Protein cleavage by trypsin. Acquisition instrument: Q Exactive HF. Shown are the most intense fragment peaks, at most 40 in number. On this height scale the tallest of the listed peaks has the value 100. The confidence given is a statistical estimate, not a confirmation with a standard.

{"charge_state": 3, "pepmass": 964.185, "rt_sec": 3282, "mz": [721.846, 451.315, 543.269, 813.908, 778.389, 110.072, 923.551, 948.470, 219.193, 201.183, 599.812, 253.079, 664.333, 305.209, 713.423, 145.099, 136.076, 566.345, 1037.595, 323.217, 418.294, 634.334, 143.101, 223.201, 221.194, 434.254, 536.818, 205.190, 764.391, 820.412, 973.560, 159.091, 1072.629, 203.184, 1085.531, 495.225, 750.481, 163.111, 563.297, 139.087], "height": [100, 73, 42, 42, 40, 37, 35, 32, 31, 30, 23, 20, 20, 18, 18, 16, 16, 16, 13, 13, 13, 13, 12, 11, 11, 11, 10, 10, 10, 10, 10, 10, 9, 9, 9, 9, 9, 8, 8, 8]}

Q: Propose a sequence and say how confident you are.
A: (itraq8)-EEAWQHIEDLAVQNPLFDK(itraq8), probable, 90%

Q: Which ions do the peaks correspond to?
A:
m/z 721.85: b9++
m/z 451.32: y1
m/z 543.27: b6++
m/z 813.91: b11++
m/z 778.39: b10++
m/z 110.07: H immonium
m/z 923.55: y5
m/z 948.47: b5
m/z 599.81: b7++
m/z 664.33: b8++
m/z 566.35: y2
m/z 1037.60: y6
m/z 634.33: b3
m/z 434.25: b1
m/z 820.41: b4
m/z 159.09: W immonium
m/z 1085.53: b6
m/z 563.30: b2

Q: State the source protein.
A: Serine/threonine protein phosphatase 2A regulatory subunit (C7M84_003906, A0A3R7P7A1), residues 434 to 452.

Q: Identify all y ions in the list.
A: y1, y2, y5 and y6.

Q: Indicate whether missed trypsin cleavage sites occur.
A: No missed cleavages.

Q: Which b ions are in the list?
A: b1, b2, b3, b4, b5, b6, b7, b8, b9, b10 and b11.